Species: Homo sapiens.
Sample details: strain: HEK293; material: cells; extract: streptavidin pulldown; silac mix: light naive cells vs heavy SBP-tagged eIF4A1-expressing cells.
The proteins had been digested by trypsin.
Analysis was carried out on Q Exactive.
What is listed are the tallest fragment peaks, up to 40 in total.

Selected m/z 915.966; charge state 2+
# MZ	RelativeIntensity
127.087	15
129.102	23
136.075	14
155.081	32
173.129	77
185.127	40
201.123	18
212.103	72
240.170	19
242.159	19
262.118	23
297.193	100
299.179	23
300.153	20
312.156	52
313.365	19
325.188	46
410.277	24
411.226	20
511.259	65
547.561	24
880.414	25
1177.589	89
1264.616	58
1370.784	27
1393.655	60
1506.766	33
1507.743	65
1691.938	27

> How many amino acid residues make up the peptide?
Residues: 17.

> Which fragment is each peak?
185.127 (y1+ +R[+10.0083]), 300.153 (y2+ +D), 880.414 (y7+), 1177.589 (y10+ +PSI), 1264.616 (y11+ +S), 1393.655 (y12+ +E), 1506.766 (y13+ +L), 155.081 (b2+ +GP), 212.103 (b3+ +G), 325.188 (b4+ +L), 127.087 (a2+), 297.193 (a4+), 173.129 (int. SI-CO), 201.123 (int. SI), 262.118 (int. FN)

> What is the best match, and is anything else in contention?
GPGLLESPSIFNFTADR[+10.0083]
Conf.: 0.99

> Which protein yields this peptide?
La-related protein 4B (LARP4B, Q92615), residues 428 to 444.

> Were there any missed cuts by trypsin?
No missed sites.